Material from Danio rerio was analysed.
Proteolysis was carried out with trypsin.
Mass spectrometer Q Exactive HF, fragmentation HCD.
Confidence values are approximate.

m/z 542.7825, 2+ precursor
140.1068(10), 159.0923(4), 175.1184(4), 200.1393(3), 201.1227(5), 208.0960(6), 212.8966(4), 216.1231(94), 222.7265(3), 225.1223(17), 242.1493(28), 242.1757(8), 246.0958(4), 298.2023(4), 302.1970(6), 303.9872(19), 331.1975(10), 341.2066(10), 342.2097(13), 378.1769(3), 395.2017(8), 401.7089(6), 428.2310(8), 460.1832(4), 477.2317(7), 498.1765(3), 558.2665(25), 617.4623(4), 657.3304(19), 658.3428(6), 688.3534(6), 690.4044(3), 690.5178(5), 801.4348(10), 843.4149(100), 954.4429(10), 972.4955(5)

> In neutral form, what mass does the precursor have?
Taking the proton mass 1.00728 off the m/z and then multiplying by 2 gives 1083.550 Da.

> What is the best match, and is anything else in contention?
LQWVYGYR (99%)

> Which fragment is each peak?
y6	843.4149
b2	242.1493
y4	558.2665
y5	657.3304
b2-NH3	225.1223
y7-NH3	954.4429
b3	428.2310
y3	395.2017
W immonium	159.0923
y1	175.1184
y3-NH3	378.1769

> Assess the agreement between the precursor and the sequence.
From the calculated m/z, 542.7824, an error of +0.3 ppm follows.

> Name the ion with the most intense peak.
The ion at m/z 843.4149 is y6, corresponding to the last 6 residues (WVYGYR), charge 1+.